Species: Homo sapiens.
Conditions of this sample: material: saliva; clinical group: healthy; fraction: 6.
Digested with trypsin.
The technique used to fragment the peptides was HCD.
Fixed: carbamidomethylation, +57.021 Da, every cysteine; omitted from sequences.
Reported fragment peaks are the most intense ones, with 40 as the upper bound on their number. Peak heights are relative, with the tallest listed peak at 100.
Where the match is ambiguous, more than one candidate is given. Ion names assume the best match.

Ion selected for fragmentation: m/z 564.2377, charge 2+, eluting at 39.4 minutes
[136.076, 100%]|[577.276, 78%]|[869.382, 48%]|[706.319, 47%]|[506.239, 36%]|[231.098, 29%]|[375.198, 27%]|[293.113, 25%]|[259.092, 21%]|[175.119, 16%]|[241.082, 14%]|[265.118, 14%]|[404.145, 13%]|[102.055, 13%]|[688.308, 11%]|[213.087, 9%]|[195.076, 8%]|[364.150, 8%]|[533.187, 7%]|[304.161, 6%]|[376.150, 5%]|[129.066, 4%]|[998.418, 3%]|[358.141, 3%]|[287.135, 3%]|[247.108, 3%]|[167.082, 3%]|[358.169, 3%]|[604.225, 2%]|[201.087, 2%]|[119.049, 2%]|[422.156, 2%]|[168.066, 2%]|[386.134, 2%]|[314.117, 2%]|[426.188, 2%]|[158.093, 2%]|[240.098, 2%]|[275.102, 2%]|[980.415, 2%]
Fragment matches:
y1	175.119
y2	304.161
y3	375.198
y4	506.239
y5	577.276
y6	706.319
y7	869.382
y8	998.418
b2	259.092
b3	422.156
y1-NH3	158.093
y2-NH3	287.135
y3-NH3	358.169
y6-H2O	688.308
y7-H2O 2+	426.188
y8-H2O	980.415
b2-H2O	241.082
b3-H2O	404.145
b4-H2O	533.187
b5-H2O	604.225
a1	102.055
a2	231.098
int. EA	201.087
int. Q(+0.98)Y-CO	265.118
int. Q(+0.98)Y	293.113
int. YEA	364.150
immonium Y	136.076
Candidate: EQ(+0.98)YEAMAER
Probability correct: 99%
Alternatives: none close
Elemental formula: C46H70N12O19S
Theoretical neutral mass: 1126.4601 Da
Precursor mass error: +0.7 ppm
Explained intensity: 92%
Protein: Keratin, type I cytoskeletal 13 (KRT13, P13646)
Protein positions: 279-287
Organism: Homo sapiens
Observed mass: 1126.461 Da